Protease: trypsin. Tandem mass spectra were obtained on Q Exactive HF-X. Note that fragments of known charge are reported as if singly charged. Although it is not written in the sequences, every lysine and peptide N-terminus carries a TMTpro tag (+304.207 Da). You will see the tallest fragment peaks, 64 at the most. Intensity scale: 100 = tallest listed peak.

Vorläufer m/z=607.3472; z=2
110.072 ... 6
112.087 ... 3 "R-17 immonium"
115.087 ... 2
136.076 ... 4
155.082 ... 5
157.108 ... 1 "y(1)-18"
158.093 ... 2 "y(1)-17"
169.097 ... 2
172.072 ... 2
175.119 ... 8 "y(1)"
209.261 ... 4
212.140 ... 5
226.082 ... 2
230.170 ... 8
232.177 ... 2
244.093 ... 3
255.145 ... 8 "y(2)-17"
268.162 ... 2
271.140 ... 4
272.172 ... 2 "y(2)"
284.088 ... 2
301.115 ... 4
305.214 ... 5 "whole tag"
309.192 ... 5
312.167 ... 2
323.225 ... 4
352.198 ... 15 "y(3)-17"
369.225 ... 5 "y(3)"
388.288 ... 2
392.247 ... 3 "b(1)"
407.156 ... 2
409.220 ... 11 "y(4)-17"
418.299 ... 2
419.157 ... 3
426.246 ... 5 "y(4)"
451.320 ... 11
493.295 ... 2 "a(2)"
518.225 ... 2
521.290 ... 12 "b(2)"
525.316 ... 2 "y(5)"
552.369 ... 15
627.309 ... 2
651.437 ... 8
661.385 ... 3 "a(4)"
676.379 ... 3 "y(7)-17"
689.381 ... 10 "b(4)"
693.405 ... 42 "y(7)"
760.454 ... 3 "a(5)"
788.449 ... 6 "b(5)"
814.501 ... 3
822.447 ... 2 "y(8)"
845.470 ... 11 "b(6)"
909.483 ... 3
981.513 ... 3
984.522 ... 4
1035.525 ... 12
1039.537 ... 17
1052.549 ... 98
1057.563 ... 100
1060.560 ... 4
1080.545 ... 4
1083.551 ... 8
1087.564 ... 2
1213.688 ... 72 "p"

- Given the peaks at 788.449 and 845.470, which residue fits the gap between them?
  Taking the difference yields 57.021, in agreement with glycine (G), residue mass 57.021.

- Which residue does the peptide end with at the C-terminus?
  Residue: arginine (R).

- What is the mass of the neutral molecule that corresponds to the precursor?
  Neutral mass: 1212.680 Da; formula: (m/z − 1.00728) × 2.

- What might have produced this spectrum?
  SEPAVGPPR
Match confidence: very strong, 99%

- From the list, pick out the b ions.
  b1, b2, b4, b5 and b6.

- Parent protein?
  Sorbin and SH3 domain-containing protein 2 (SORBS2, O94875), residues 259 to 267.

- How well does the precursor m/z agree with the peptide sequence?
  Compared with the calculated m/z (607.3466), the error amounts to +0.9 ppm.